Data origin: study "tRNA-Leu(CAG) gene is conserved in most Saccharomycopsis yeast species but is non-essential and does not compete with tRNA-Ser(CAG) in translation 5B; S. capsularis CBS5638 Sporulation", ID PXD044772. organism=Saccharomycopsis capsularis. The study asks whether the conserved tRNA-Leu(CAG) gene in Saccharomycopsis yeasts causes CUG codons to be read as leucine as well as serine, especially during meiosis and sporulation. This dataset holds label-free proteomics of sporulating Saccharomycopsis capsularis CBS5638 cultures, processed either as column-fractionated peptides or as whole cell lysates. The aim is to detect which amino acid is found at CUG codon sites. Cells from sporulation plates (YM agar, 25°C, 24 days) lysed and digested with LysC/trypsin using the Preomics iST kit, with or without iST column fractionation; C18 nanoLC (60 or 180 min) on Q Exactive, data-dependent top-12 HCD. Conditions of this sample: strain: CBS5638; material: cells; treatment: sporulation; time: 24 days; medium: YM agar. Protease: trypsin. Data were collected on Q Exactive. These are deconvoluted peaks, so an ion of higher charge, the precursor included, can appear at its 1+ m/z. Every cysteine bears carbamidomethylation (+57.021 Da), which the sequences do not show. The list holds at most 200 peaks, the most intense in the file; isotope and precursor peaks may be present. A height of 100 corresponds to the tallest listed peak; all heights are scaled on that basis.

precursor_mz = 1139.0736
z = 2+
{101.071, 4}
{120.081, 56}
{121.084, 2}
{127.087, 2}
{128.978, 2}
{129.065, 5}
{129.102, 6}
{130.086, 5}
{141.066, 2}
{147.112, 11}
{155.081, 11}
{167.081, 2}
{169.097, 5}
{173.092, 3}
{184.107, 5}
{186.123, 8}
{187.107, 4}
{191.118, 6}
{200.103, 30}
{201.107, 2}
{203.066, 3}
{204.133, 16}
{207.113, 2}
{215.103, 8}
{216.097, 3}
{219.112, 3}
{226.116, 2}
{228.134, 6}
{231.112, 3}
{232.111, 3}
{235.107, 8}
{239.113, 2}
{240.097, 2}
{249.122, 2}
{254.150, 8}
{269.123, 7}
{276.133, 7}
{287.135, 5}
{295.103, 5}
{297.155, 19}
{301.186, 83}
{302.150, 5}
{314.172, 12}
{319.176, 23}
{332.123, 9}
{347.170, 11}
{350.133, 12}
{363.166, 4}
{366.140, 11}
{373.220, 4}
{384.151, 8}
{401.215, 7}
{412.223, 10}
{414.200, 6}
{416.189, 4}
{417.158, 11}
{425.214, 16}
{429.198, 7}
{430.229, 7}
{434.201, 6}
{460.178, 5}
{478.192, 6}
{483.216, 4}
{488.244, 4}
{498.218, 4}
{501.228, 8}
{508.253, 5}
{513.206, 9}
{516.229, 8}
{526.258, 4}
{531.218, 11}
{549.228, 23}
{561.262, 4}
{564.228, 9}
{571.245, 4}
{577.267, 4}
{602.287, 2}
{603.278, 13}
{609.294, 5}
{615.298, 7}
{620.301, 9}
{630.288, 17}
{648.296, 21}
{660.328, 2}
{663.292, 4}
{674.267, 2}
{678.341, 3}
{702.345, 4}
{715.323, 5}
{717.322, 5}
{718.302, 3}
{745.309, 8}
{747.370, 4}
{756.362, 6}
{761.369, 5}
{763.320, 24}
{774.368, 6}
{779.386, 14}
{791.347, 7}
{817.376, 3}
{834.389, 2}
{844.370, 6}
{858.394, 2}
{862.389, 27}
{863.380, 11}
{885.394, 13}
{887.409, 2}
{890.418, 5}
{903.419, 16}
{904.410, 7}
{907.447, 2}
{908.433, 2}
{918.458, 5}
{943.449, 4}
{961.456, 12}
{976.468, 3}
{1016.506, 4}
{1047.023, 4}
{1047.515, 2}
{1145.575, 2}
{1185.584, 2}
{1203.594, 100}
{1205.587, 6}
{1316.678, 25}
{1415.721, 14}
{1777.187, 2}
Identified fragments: no assignments
Interpretation: unassigned